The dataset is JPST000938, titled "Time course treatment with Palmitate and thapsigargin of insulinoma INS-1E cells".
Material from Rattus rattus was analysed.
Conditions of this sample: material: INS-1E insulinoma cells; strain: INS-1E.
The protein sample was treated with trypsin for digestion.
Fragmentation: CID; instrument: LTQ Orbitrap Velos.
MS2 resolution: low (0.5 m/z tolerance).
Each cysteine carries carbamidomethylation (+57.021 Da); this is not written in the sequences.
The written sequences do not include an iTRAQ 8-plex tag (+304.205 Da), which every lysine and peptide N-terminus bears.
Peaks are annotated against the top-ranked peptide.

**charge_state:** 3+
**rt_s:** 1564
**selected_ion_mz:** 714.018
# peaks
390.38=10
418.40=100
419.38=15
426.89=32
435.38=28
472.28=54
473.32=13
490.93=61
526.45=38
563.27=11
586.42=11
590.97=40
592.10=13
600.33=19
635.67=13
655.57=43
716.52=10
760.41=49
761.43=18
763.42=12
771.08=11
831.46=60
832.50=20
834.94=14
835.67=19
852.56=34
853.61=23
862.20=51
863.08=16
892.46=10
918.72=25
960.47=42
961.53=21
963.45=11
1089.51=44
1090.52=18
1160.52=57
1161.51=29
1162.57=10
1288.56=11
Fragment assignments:
390.38  a1
418.40  b1
419.38  b1 isotope
426.89  b5++
472.28  y4
473.32  y4 isotope
490.93  b6++
526.45  b7++
586.42  b3
590.97  b8++
600.33  y5
655.57  b9++
760.41  y6
761.43  y6 isotope
771.08  b11++
831.46  y7
832.50  y7 isotope
834.94  b12++
852.56  b5
853.61  b5 isotope
862.20  y15++
960.47  y8
961.53  y8 isotope
1089.51  y9
1090.52  y9 isotope
1160.52  y10
1161.51  y10 isotope
1288.56  y11
Best match: LPAEHQAEEACQPAER
Probability: 0.99
Modified residues: only the fixed ones | Chemical formula: C82[13C]7H142N27[15N]O31S | Matched intensity: 84% | Cleavages seen: 10 of 15 | Protein match: Lipopolysaccharide-responsive and beige-like anchor protein (Lrba, A0A0G2JYR4) | Position in protein: 1136-1151 | Residues whose order the peaks leave open: P2-A3, E4-H5, P13-R16